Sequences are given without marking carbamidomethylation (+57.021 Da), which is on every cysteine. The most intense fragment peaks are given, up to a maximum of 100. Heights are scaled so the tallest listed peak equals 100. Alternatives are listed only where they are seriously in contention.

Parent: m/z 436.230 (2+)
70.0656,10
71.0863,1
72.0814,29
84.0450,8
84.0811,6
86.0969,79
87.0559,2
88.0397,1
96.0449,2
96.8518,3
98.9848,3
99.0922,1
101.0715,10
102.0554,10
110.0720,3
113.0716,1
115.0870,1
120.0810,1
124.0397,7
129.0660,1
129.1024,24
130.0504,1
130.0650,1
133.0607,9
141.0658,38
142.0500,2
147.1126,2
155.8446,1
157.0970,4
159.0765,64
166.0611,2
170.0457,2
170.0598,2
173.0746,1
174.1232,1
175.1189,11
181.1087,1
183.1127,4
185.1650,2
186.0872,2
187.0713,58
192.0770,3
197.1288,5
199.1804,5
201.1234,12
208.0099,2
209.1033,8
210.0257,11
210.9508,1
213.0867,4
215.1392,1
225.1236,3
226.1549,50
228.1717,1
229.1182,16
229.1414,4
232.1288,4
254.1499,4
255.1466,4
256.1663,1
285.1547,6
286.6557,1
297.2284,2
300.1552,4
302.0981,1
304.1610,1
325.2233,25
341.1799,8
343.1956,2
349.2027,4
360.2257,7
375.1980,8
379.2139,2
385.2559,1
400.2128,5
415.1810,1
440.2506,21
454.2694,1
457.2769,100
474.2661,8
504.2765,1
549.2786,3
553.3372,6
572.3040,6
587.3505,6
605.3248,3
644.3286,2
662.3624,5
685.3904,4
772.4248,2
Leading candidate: GELDPKVN
Probability correct: 99%
Mods: none; Elemental formula: C37H62N10O14; Intensity explained: 68%; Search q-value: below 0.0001; From protein: Fructose-bisphosphate aldolase (fba, Q9I5Y1); Taxon: Pseudomonas aeruginosa; Observed mass: 870.445 Da; Order taken from the database: G1-E2
Fragment assignments:
| m/z | ion |
|---|---|
| 457.2769 | y4 |
| 86.0969 | imm L/I |
| 159.0765 | a2 |
| 187.0713 | b2 |
| 226.1549 | internal PK |
| 72.0814 | imm V |
| 325.2233 | internal PKV |
| 440.2506 | y4-NH3 |
| 229.1182 | internal LD |
| 201.1234 | internal LD-CO |
| 70.0656 | imm P |
| 102.0554 | imm E |
| 133.0607 | y1 |
| 84.0450 | imm E-H2O |
| 341.1799 | internal DPK |
| 360.2257 | y3 |
| 84.0811 | imm K-NH3 |
| 572.3040 | y5 |
| 213.0867 | internal DP |
| 685.3904 | y6 |
| 300.1552 | b3 |
| 232.1288 | y2 |
| 229.1414 | y4++ |
| 343.1956 | y6++ |
| 87.0559 | imm N |
| 88.0397 | imm D |
| 286.6557 | y5++ |
| 454.2694 | internal LDPK |
| 228.1717 | internal KV |
| 415.1810 | b4 |
Probable co-eluting peptide: VGQLVAER, charge 2, m/z 436.25; its peaks: b2 157.0970, y1 175.1189, b3 285.1547, y2 304.1610, y3 375.1980, y4 474.2661, y5 587.3505

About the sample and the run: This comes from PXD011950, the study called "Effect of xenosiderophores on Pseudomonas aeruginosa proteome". The specimen is from Pseudomonas aeruginosa PAO1. The study asks how Pseudomonas aeruginosa changes its proteome when it senses siderophores made by other microbes (xenosiderophores). PAO1 was grown under iron starvation with or without different xenosiderophores, and cell lysates were analysed by shotgun proteomics in biological triplicates. Recorded for this sample: strain: PAO1; material: cell lysate; medium: iron-starvation medium. Proteolysis was carried out with trypsin. Spectra from Q Exactive.